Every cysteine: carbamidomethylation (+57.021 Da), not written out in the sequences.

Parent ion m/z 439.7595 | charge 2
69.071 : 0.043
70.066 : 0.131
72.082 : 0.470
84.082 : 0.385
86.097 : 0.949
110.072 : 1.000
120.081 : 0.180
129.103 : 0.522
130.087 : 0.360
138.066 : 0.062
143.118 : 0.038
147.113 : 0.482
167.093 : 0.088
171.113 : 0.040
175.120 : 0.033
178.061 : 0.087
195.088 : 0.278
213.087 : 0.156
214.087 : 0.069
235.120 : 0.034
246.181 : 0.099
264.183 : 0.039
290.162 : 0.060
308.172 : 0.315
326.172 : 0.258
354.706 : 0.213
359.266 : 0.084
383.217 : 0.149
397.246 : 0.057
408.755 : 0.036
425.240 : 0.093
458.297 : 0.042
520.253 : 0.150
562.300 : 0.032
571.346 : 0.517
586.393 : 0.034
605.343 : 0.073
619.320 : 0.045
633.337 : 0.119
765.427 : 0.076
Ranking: {"IGHPDIVK": "almost certain"}
Elemental formula: C40H67N11O11
Calculated monoisotopic mass: 877.5022 Da
Precursor error: +2.6 ppm
Backbone bonds with an ion: 6 of 7
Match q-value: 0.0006
Observed mass: 877.504 Da
Cleavage: one end was not made by the enzyme
Order not shown by the fragments: P4-D5
Fragment matches:
70.07: imm. P
72.08: imm. V
84.08: imm. K-NH3
86.10: imm. L/I
110.07: imm. H
129.10: y1-H2O
130.09: y1-NH3
143.12: a2
147.11: y1
167.09: GH-CO internal
171.11: b2
195.09: GH internal
213.09: PD internal
235.12: HP internal
246.18: y2
290.16: b3-H2O
308.17: b3
326.17: PDI internal
354.71: y6++
359.27: y3
383.22: y7++
425.24: PDIV internal
520.25: b5
571.35: y5
605.34: a6
633.34: b6
765.43: y7

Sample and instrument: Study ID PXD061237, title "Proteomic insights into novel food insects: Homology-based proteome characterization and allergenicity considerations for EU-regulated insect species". Experimental condition: material: dried whole insect powder. Digested with trypsin. Instrument for these spectra: Q Exactive HF.